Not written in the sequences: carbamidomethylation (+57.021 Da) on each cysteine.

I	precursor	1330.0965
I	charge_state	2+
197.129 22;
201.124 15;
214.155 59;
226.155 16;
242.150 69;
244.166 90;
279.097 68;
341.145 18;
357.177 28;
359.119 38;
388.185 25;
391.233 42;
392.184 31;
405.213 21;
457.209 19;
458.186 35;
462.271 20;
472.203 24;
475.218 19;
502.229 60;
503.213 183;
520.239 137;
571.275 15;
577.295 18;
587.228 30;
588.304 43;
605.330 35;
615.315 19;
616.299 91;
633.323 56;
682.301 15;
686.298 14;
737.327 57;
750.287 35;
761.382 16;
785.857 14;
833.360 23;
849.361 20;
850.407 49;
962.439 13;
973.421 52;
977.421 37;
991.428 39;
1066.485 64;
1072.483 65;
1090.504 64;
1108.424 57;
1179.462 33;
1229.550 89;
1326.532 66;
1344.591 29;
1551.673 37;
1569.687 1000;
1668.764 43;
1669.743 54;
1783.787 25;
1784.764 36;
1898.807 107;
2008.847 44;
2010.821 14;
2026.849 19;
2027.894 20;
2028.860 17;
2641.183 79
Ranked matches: {"QIYDIQDDVPQDYSELCDAFPK": "99%"}
Precursor error: -0.4 ppm; Matched intensity: 78%; Protein: NACHT domain-containing protein (NEMVEDRAFT_v1g94204, A7RUS0); Species: Nematostella vectensis; Precursor neutral mass: 2658.178 Da; Order not fixed by the main ion series: Q1-I2, P10-D12, S14-E15, P21-K22
Annotation: y2 (244.166); y3 (391.233); y4 (462.271); y5 (577.295); y6 (737.327); y7 (850.407); y9 (1066.485); y10 (1229.550); y13 (1569.687); y14 (1668.764); y15 (1783.787); y16 (1898.807); b2 (242.150); b3 (405.213); b4 (520.239); b5 (633.323); b6 (761.382); b8 (991.428); b9 (1090.504); y2-H2O (226.155); y13-H2O (1551.673); y17-H2O (2008.847); b3-NH3 (388.185); b4-H2O (502.229); b4-NH3 (503.213); b5-H2O (615.315); b5-NH3 (616.299); b8-H2O (973.421); a2 (214.155); a5 (605.330); internal-VP (197.129); internal-YD (279.097); internal-PQD (341.145); internal-DIQ (357.177); internal-QDD (359.119); internal-IYD (392.184); internal-QDDV (458.186); internal-DIQD (472.203)

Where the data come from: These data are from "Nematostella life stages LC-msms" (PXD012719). Material from Nematostella vectensis was analysed. Digest: trypsin. Run on Q Exactive. The software merged each recognised isotope cluster into one peak at charge 1.